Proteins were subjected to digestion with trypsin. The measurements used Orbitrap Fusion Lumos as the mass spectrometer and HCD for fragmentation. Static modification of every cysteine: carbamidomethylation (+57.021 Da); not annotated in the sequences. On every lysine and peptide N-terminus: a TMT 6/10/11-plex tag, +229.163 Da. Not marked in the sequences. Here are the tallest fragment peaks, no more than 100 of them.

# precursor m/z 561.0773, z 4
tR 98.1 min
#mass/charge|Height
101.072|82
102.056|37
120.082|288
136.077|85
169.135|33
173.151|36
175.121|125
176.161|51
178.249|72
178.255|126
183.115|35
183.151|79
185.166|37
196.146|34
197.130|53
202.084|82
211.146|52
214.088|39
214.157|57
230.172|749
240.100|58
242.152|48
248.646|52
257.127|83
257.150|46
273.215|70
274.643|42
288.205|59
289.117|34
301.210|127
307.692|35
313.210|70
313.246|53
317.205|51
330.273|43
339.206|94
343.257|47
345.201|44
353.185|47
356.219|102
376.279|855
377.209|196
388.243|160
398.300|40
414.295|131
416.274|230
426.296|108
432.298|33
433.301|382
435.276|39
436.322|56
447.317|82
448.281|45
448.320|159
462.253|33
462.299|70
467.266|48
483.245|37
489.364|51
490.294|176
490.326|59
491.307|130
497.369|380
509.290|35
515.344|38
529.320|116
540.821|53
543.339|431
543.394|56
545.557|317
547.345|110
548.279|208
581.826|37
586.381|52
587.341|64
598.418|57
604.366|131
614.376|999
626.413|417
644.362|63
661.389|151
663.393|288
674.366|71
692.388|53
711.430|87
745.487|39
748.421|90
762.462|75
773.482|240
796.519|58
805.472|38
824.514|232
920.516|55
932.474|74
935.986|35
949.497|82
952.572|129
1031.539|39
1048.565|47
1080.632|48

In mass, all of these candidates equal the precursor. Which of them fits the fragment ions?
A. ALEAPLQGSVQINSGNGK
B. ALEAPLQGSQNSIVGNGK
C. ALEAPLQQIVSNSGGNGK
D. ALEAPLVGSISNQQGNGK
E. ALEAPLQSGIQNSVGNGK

C: ALEAPLQQIVSNSGGNGK.

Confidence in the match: confident, 99%
Peak identities:
101.07  immonium Q
102.06  immonium E
202.08  int. SGG
230.17  cleaved tag
273.22  a1
289.12  int. SNS
301.21  b1
339.21  int. PLQ
376.28  y1
414.30  b2
416.27  y2-NH3
433.30  y2
467.27  int. PLQQ
515.34  a3
543.34  b3
547.35  y3
586.38  a4
587.34  y4-NH3
604.37  y4
614.38  b4
644.36  y5-NH3
661.39  y5
711.43  b5
748.42  y6
796.52  a6
824.51  b6
932.47  y8-NH3
949.50  y8
952.57  b7
1031.54  y9-NH3
1048.57  y9
1080.63  b8
Probable co-eluting peptide: SVPLFM[+15.9949]VTADK/3 at m/z 561.33, with y2 491.31, b4 626.41, y4 663.39, y5 762.46, b5 773.48, b6 920.52